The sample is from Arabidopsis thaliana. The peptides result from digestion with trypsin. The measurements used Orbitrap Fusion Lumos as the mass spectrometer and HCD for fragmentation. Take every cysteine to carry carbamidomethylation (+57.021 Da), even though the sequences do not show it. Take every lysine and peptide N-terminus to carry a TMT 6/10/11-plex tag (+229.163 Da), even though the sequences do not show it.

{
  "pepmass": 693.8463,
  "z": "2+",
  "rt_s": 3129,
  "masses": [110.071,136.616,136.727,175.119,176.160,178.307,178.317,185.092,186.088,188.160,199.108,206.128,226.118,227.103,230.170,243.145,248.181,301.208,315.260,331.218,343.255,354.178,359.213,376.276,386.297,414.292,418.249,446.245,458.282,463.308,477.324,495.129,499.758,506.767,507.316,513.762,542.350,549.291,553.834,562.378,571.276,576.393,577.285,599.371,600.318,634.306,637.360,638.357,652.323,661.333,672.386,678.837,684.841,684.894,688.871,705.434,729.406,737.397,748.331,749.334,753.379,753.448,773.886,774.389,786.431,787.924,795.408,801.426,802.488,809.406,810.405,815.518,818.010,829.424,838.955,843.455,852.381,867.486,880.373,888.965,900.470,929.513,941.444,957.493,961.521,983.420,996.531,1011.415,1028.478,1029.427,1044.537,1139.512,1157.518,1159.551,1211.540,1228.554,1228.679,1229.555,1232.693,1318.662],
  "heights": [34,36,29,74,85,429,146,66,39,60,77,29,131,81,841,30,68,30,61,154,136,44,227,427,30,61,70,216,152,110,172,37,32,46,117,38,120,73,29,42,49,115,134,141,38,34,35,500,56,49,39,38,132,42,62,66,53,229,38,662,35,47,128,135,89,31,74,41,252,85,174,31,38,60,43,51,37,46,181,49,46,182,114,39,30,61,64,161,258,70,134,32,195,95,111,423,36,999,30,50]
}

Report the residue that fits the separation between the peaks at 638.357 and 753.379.
The gap comes to 115.022. The residue that fits is aspartate (D), residue mass 115.027.

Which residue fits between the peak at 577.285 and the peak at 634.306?
Difference 57.021, in line with glycine (G) (residue mass 57.021).

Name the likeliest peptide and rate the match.
ESMGDMMK (0.99)

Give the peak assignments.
[(230.170, "cleaved tag"), (749.334, "b5"), (638.357, "y3"), (376.276, "y1"), (1028.478, "y7"), (359.213, "b1"), (446.245, "b2"), (880.373, "b6"), (810.405, "y5"), (1011.415, "b7"), (331.218, "a1"), (577.285, "b3"), (684.841, "p-H2O++"), (507.316, "y2"), (941.444, "y6"), (549.291, "a3"), (418.249, "a2"), (983.420, "a7"), (852.381, "a6"), (753.379, "y4"), (634.306, "b4")]

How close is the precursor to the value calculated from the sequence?
The error is +1.6 ppm relative to the theoretical m/z of 693.8452.

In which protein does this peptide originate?
V-type proton ATPase subunit D (VHA-D, Q9XGM1), residues 57 to 64.

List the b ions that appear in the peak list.
b1, b2, b3, b4, b5, b6 and b7.

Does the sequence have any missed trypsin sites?
Zero missed sites.